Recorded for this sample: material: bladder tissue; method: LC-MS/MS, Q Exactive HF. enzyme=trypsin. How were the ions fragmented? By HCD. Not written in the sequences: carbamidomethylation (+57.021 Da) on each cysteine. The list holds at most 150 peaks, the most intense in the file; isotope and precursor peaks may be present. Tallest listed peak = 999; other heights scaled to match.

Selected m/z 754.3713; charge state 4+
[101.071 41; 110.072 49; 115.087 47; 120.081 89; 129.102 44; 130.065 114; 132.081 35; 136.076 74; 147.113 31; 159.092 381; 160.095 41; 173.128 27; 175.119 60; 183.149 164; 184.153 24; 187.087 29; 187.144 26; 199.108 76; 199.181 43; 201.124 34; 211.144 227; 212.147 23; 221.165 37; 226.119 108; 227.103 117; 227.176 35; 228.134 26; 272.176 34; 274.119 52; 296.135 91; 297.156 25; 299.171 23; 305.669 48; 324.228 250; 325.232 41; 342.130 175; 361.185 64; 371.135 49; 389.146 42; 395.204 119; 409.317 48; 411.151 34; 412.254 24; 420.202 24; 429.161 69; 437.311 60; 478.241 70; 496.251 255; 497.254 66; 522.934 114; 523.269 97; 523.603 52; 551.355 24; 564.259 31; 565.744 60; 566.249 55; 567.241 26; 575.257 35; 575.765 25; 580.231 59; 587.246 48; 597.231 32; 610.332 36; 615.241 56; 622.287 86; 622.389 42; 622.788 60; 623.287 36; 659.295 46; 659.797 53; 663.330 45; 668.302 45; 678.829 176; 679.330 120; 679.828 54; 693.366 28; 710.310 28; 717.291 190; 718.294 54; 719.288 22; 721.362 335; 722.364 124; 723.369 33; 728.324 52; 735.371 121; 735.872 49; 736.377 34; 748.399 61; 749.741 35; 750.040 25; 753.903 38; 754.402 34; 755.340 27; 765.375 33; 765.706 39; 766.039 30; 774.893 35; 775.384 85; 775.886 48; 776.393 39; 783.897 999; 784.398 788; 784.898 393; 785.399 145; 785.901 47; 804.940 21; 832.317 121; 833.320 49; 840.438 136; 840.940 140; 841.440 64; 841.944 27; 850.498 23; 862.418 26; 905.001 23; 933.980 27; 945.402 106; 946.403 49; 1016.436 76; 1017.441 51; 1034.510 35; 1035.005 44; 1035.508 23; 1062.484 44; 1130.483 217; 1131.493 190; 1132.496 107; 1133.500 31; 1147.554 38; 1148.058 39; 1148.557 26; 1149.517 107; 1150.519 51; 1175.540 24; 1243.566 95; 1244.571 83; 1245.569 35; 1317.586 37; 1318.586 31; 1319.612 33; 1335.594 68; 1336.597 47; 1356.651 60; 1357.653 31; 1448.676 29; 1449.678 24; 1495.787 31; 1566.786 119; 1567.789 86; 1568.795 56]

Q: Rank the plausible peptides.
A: ASHVTPQPEDSWIPLLINAIDHCMNR
Est. probability: 99%
Runners-up: -

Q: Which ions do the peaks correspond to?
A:
  175.119 y1 +R
  420.202 y3 +MN
  580.231 y4 +C
  717.291 y5 +H
  832.317 y6 +D
  945.402 y7 +I
  1016.436 y8 +A
  1130.483 y9 +N
  565.744 y9²⁺
  1243.566 y10 +I
  622.287 y10²⁺
  1356.651 y11 +L
  678.829 y11²⁺
  735.371 y12²⁺ +L
  1566.786 y13 +P
  783.897 y13²⁺
  522.934 y13³⁺
  840.438 y14²⁺ +I
  1034.510 y17²⁺ +DSW
  1147.554 y19²⁺ +PE
  765.375 y19³⁺
  296.135 b3 +ASH
  395.204 b4 +V
  496.251 b5 +T
  297.156 b6²⁺ +P
  721.362 b7 +Q
  361.185 b7²⁺
  1062.484 b10 +PED
  1149.517 b11 +S
  575.257 b11²⁺
  1335.594 b12 +W
  668.302 b12²⁺
  1448.676 b13 +I
  774.893 y13-H2O²⁺
  775.384 y13-NH3²⁺
  478.241 b5-H2O
  1317.586 b12-H2O
  659.295 b12-H2O²⁺
  693.366 a7
  173.128 int. VT-CO
  183.149 int. IP-CO
  199.108 int. TP
  199.181 int. LL-CO
  201.124 int. VT
  211.144 int. IP
  226.119 int. PQ
  227.103 int. PE
  227.176 int. LL
  228.134 int. IN
  274.119 int. SW
  299.171 int. INA
  324.228 int. IPL
  342.130 int. PED
  371.135 int. DSW-H2O
  389.146 int. DSW
  412.254 int. LINA
  429.161 int. PEDS
  437.311 int. IPLL
  551.355 int. PLLIN
  567.241 int. PQPED
  615.241 int. PEDSW
  622.389 int. PLLINA
  728.324 int. PEDSWI
  101.071 immonium Q
  110.072 immonium H
  159.092 immonium W
  160.095 immonium W+i
  184.153 int. IP-CO+i
  212.147 int. IP+i
  325.232 int. IPL+i
  497.254 b5+i
  523.269 y13³⁺+i
  523.603 y13³⁺+2i
  566.249 y9²⁺+i
  622.788 y10²⁺+i
  623.287 y10²⁺+2i
  659.797 b12-H2O²⁺+i
  679.330 y11²⁺+i
  679.828 y11²⁺+2i
  718.294 y5+i
  722.364 b7+i
  723.369 b7+2i
  735.872 y12²⁺+i
  736.377 y12²⁺+2i
  765.706 y19³⁺+i
  766.039 y19³⁺+2i
  775.886 y13-NH3²⁺+i
  776.393 y13-NH3²⁺+2i
  784.398 y13²⁺+i
  784.898 y13²⁺+2i
  785.399 y13²⁺+3i
  833.320 y6+i
  840.940 y14²⁺+i
  841.440 y14²⁺+2i
  841.944 y14²⁺+3i
  946.403 y7+i
  1017.441 y8+i
  1035.005 y17²⁺+i
  1035.508 y17²⁺+2i
  1131.493 y9+i
  1132.496 y9+2i
  1133.500 y9+3i
  1148.058 y19²⁺+i
  1148.557 y19²⁺+2i
  1150.519 b11+i
  1244.571 y10+i
  1245.569 y10+2i
  1318.586 b12-H2O+i
  1336.597 b12+i
  1357.653 y11+i
  1449.678 b13+i
  1567.789 y13+i
  1568.795 y13+2i

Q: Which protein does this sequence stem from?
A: Cyclin-D1-binding protein 1 (CCNDBP1, O95273), residues 324 to 349.

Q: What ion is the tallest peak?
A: The peak at m/z 783.897 is assigned to y13²⁺, which represents the last 13 residues (PLLINAIDHCMNR), charge 2+.

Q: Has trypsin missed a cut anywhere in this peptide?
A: The peptide contains none.

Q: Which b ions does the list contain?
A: b3, b4, b5, b6, b7, b10, b11, b12 and b13.